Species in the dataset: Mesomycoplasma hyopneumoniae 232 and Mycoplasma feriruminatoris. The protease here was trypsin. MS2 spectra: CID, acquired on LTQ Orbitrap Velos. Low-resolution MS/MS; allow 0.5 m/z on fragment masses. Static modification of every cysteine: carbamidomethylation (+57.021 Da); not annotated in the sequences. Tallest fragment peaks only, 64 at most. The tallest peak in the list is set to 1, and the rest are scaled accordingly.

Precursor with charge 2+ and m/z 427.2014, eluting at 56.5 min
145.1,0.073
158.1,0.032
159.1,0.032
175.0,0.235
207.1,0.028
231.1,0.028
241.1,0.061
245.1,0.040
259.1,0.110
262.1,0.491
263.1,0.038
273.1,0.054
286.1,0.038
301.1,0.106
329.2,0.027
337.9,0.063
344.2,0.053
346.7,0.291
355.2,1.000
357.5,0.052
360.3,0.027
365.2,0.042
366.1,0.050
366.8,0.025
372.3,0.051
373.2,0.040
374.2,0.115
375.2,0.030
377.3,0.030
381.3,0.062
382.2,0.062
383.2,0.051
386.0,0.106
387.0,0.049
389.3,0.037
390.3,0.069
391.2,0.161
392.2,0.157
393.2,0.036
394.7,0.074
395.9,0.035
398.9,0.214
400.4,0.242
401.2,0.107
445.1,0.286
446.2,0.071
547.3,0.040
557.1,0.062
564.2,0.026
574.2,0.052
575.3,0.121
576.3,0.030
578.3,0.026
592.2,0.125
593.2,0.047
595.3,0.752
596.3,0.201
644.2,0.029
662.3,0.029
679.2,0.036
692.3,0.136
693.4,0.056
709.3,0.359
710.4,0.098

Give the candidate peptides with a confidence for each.
GSNWFSR, probability 0.99

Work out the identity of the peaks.
175.0 [y1]; 262.1 [y2]; 595.3 [y4]; 709.3 [y5]; 355.2 [y5^2]; 398.9 [y6^2]; 145.1 [b2]; 259.1 [b3]; 445.1 [b4]; 592.2 [b5]; 679.2 [b6]; 158.1 [y1-NH3]; 245.1 [y2-NH3]; 391.2 [y3-H2O]; 578.3 [y4-NH3]; 692.3 [y5-NH3]; 241.1 [b3-H2O]; 574.2 [b5-H2O]; 575.3 [b5-NH3]; 662.3 [b6-NH3]; 231.1 [a3]; 159.1 [Imm-W]; 446.2 [b4 iso1]; 576.3 [b5-NH3 iso1]; 593.2 [b5 iso1]; 596.3 [y4 iso1]; 693.4 [y5-NH3 iso1]; 710.4 [y5 iso1]